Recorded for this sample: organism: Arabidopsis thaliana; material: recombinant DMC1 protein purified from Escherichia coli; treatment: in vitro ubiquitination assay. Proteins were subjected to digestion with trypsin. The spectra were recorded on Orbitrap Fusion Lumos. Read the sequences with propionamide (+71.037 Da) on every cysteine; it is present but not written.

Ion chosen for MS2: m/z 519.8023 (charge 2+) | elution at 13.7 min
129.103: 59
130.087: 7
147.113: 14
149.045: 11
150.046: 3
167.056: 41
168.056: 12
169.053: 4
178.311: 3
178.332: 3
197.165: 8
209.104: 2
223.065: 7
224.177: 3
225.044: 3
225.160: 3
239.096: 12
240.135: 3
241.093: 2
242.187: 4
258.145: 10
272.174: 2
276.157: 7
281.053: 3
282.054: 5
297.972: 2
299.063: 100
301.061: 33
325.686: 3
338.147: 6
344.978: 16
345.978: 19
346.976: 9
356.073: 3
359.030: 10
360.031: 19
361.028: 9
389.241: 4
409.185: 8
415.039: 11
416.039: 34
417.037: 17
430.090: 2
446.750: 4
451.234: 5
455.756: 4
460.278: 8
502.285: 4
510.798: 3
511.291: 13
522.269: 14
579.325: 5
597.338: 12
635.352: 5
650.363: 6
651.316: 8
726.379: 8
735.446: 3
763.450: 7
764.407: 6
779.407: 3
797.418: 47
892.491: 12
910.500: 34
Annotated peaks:
y1 +K 147.113
y2 +E 276.157
y3 +L 389.241
y4 +A 460.278
y5 +H 597.338
y6 +E 726.379
y7 +A 797.418
y8 +L 910.500
y8^2 455.756
b2 +KL 242.187
b5 +AEH 579.325
b6 +A 650.363
b6^2 325.686
b7 +L 763.450
b8 +E 892.491
b8^2 446.750
y1-H2O 129.103
y1-NH3 130.087
y2-H2O 258.145
y7-H2O 779.407
b2-H2O 224.177
b2-NH3 225.160
precursor-H2O^2 510.798
precursor-NH3^2 511.291
internal-AEH 338.147
internal-AEHA 409.185
internal-LAEH 451.234
Match: KLAEHALEK (secure)
Mods: none
Formula: C46H79N13O14
Monoisotopic mass: 1037.5869 Da
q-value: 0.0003